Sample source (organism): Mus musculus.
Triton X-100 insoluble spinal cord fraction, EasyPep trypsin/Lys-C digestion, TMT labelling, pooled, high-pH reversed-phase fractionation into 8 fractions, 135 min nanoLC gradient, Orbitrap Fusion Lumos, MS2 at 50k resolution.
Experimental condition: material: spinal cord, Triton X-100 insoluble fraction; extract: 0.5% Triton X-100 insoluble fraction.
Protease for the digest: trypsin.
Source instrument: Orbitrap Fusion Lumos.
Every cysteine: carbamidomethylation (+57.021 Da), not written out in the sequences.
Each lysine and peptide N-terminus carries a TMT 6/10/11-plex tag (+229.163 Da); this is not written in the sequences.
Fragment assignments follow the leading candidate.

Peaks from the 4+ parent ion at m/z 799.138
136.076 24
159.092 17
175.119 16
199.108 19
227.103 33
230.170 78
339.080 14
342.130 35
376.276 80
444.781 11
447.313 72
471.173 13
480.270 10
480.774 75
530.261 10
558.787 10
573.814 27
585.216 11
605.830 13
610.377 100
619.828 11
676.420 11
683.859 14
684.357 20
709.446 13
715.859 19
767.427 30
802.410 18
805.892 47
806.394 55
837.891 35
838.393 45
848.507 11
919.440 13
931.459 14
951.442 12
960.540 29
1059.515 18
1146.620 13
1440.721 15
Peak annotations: 136.076 immonium Y; 159.092 immonium W; 230.170 whole tag; 342.130 EDP internal; 376.276 y(1); 447.313 y(2); 471.173 EDPE internal; 558.787 b(7)²⁺; 585.216 PEDEN internal; 610.377 y(3); 709.446 y(4); 715.859 b(9)²⁺; 837.891 b(11)²⁺; 838.393 b(11)²⁺ isotope
Candidates, best first:
1. QREPTM[Oxidation]QWQEDPEPEDENVYAK (probable, 90%)
Mods: oxidation on M6
Intensity explained: 50%
Backbone bonds with an ion: 7 of 21
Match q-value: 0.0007
Protein: NADH dehydrogenase [ubiquinone] 1 beta subcomplex subunit 11, mitochondrial (Ndufb11, O09111)
Position in protein: 46-67
Protein's organism: Mus musculus
Measured neutral mass: 3192.523 Da